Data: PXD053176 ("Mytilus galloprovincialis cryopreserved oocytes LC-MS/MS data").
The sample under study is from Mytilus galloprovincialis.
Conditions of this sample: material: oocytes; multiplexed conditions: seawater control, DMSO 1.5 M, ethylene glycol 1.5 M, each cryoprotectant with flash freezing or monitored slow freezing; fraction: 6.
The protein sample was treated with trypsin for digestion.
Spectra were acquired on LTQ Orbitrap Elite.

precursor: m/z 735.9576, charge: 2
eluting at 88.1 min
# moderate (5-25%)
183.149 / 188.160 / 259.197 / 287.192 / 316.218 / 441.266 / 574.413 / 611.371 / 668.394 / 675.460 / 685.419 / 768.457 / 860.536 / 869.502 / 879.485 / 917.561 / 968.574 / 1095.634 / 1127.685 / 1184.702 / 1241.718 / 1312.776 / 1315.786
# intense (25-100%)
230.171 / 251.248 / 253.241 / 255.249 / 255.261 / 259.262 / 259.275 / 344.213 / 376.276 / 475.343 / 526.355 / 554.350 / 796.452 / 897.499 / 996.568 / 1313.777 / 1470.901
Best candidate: (+229.16)-GGPIGGQTVVK(+229.16) [0.99]
Mods: a TMT 6/10/11-plex tag on the N-terminus and a TMT 6/10/11-plex tag on K11 | Chemical formula: C60[13C]8H117N15[15N]2O18 | Calculated mass: 1469.8972 Da | Matched intensity: 49% | Backbone bonds with an ion: 10 of 10 | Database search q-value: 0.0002 | Source protein: SURF1-like protein (MGAL_10B028899, A0A8B6D316) | Location: 243-253
Annotated peaks: cleaved tag 230.171; a1 259.197; b1 287.192; a2 316.218; b2 344.213; y1 376.276; b3 441.266; y2 475.343; a4 526.355; b4 554.350; y3 574.413; b5 611.371; b6 668.394; y4 675.460; a7 768.457; b7 796.452; y6 860.536; a8 869.502; b8-H2O 879.485; b8 897.499; y7 917.561; a9 968.574; b9 996.568; b10 1095.634; precursor 1470.901